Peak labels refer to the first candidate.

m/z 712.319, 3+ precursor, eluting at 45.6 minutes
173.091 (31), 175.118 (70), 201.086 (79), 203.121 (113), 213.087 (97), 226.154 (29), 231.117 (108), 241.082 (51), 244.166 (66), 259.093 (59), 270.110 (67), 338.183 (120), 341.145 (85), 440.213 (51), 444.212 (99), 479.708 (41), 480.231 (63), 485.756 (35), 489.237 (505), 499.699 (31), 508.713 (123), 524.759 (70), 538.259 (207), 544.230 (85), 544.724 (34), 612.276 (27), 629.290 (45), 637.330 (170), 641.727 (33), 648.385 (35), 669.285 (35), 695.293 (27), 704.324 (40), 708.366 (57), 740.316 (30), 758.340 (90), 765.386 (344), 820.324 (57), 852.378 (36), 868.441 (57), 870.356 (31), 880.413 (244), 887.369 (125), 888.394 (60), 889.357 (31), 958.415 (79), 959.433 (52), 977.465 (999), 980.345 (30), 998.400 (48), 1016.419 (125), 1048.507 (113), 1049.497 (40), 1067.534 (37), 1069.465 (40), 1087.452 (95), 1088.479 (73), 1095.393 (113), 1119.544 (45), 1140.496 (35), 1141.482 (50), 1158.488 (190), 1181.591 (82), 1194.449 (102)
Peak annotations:
  175.118 y1
  338.183 y2
  538.259 y4
  637.330 y5
  708.366 y6
  765.386 y7
  880.413 y8
  977.465 y9
  489.237 y9++
  1048.507 y10
  524.759 y10++
  1119.544 y11
  201.086 b2
  629.290 b6
  758.340 b7
  887.369 b8
  1016.419 b9
  508.713 b9++
  1087.452 b10
  544.230 b10++
  1158.488 b11
  480.231 y9-H2O++
  959.433 y18-NH3++
  740.316 b7-H2O
  870.356 b8-NH3
  998.400 b9-H2O
  499.699 b9-H2O++
  173.091 a2
  213.087 internal-PD
  241.082 internal-EE-H2O
  259.093 internal-EE
  270.110 internal-PDG
  341.145 internal-APDG
  440.213 internal-PDGAV
Hits: {"AEKGNEEEEAAPDGAVAEYR": "99%"}
PTMs: none
Elemental formula: C88H135N25O37
Monoisotopic mass: 2133.9451 Da
Matched intensity: 74%
Cleavages seen: 14 of 19
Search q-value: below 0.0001
Species: Cricetulus griseus
Residues whose order the peaks leave open: A1-E2, K3-E6, A17-E18

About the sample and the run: Species of origin: Cricetulus griseus. Recorded for this sample: strain: CHO-K1 (monoclonal antibody producing); material: cells; medium: SFM-II; treatment: 37 °C (no shift). Proteolytic enzyme: trypsin. Fragmentation: HCD; instrument: Orbitrap Eclipse.